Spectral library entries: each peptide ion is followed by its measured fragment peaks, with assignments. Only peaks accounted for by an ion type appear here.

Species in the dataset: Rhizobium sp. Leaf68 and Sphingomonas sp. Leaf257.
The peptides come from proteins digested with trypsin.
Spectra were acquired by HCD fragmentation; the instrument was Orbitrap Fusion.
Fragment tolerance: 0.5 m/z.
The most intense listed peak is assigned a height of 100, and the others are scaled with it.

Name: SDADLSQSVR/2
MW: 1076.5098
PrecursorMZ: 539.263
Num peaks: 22
157.03 22 y1-H2O
175.10 35 y1 or a2
185.16 8 b2-H2O
203.05 54 b2
256.06 4 b3-H2O
274.13 20 b3 or y2
361.23 16 y3
362.13 5 y3 iso1
371.14 8 b4-H2O
389.18 21 b4
474.26 7 a5
489.30 26 y4
502.25 5 b5
559.29 5 y5-NH3
576.35 100 y5
577.32 14 y5 iso1
689.37 46 y6
690.37 6 y6 iso1
804.40 37 y7
805.44 8 y7 iso1
875.55 29 y8
876.44 6 y8 iso1
Estimated confidence: high, 99%

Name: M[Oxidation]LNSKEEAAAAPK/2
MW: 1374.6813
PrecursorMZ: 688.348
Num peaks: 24
129.09 17 y1-H2O
147.11 8 y1
226.20 17 y2-H2O
233.13 24 a2
244.11 100 y2
261.18 16 b2
315.23 20 y3
375.17 7 b3
386.24 7 y4
457.33 7 y5
495.71 9 b9^2+
528.39 8 y6
531.33 10 b10^2+
558.27 28 y11^2+
573.18 7 b5-NH3
590.34 6 b5
614.83 14 y12^2+
657.38 16 y7
679.61 28 precursor-H2O^2+
786.37 16 y8
914.57 9 y9
1001.58 14 y10
1115.59 12 y11
1132.55 11 b11
Estimated confidence: high, 99%

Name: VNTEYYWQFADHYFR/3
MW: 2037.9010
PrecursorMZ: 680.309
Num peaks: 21
120.20 32 Imm-F
136.11 45 Imm-Y
159.07 62 Imm-W
175.11 32 y1
197.04 37 b2-NH3
214.10 72 b2
298.10 27 b3-NH3
315.13 39 b3
322.19 30 y2
478.38 24 y7^2+ or y10^3+
485.29 23 y3
542.45 21 y8^2+
622.30 59 y4
623.36 24 y4 iso1
635.45 75 y9^2+
717.03 76 y10^2+
737.49 36 y5
798.53 89 y11^2+
808.39 57 y6
955.54 100 y7
1083.52 35 y8
Estimated confidence: high, 99%

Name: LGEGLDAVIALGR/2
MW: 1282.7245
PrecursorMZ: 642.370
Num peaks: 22
171.09 35 b2
175.01 13 y1
232.08 16 y2
300.18 15 b3
329.25 10 a4
345.25 19 y3
357.12 25 b4
416.28 51 y4
442.27 31 a5
470.29 16 b5
529.30 81 y5
530.23 17 y5 iso1
585.27 12 b6
628.39 54 y6
633.45 11 precursor-H2O^2+
699.48 67 y7
700.39 19 y7 iso1
814.51 100 y8
815.49 21 y8 iso1
927.56 17 y9
984.65 54 y10
985.77 13 y10 iso1
Estimated confidence: high, 99%